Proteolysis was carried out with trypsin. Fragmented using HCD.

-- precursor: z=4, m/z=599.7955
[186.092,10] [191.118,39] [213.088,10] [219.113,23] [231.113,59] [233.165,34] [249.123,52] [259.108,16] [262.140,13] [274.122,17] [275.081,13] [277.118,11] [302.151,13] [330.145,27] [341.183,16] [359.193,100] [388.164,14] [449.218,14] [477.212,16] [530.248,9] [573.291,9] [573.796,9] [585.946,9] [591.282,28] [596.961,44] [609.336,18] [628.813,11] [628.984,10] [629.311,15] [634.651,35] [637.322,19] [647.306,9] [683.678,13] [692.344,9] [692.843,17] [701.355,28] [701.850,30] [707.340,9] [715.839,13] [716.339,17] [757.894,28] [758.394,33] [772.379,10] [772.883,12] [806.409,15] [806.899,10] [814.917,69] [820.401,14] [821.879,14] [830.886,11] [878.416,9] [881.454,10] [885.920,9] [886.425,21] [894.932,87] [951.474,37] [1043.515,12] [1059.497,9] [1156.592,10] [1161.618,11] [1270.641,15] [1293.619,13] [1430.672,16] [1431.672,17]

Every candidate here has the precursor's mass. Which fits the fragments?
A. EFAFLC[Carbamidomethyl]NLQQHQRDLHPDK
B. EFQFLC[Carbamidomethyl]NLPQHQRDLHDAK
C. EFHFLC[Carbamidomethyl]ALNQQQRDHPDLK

A - EFAFLC[Carbamidomethyl]NLQQHQRDLHPDK. Matches (b and y ions) = 14 for A, 2 for B and 3 for C.

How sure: 0.99
Annotated peaks:
359.193,y3
894.932,y14++
814.917,y13++
249.123,a2
596.961,y14+++
191.118,FA-CO internal
951.474,y15++
634.651,y15+++
758.394,y12++ isotope
701.850,y11++ isotope
757.894,y12++
701.355,y11++
330.145,b3-H2O
219.113,FA internal
886.425,y14-NH3++
637.322,y10++
609.336,y5
274.122,LC[Carbamidomethyl] internal
692.843,y11-NH3++
477.212,b4-H2O
259.108,b2-H2O
341.183,y3-H2O
629.311,y10-NH3++ isotope
806.409,y13-NH3++
388.164,LC[Carbamidomethyl]N internal
275.081,C[Carbamidomethyl]N internal
683.678,y16+++
262.140,y2
628.813,y10-NH3++
277.118,b2
213.088,PD internal
573.796,y9++ isotope
1059.497,b17-NH3++
573.291,y9++
692.344,y11-H2O++